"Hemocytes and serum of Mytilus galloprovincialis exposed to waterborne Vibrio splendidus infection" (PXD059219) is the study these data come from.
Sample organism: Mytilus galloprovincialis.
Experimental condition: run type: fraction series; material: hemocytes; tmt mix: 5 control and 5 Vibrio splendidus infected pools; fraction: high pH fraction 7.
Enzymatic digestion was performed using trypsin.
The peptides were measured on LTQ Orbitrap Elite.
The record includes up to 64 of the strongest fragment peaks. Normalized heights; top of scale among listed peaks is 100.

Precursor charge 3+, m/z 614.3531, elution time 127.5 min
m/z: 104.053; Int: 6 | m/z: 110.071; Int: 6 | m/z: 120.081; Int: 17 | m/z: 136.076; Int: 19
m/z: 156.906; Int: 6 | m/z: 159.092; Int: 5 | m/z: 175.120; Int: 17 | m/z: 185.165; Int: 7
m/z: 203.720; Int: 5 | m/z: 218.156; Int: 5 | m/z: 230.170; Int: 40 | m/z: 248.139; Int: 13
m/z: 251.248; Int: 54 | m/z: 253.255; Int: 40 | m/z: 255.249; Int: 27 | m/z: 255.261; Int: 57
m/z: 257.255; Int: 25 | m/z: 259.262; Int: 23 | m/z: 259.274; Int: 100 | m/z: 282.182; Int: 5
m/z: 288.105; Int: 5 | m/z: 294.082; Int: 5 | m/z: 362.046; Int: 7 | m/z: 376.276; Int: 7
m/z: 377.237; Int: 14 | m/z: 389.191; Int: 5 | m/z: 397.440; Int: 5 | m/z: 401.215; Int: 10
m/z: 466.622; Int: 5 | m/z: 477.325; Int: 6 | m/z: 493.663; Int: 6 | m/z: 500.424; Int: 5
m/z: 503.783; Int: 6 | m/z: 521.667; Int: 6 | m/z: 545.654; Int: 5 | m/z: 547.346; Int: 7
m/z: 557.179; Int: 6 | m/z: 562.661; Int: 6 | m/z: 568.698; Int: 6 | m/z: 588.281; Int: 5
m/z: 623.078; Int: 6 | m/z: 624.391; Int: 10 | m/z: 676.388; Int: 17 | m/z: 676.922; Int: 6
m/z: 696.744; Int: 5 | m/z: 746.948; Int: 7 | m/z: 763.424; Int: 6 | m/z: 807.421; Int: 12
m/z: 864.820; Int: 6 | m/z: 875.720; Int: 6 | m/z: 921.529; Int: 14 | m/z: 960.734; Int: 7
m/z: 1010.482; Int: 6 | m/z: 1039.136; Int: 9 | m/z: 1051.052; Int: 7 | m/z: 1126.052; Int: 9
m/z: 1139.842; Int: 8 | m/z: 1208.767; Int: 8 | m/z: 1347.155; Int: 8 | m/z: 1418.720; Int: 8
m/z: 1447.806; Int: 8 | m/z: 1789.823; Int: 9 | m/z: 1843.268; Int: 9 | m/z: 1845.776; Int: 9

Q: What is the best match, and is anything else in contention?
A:
#1 [+229.1629]-FLGEMIYK[+229.1629]PER - 0.99

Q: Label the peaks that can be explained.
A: imm. M 104.053 | imm. F 120.081 | imm. Y 136.076 | y1 175.120 | whole tag 230.170 | b1 377.237 | y3 401.215 | b3 547.346 | b4 676.388 | b5 807.421 | y5 921.529 | y10-NH3 1447.806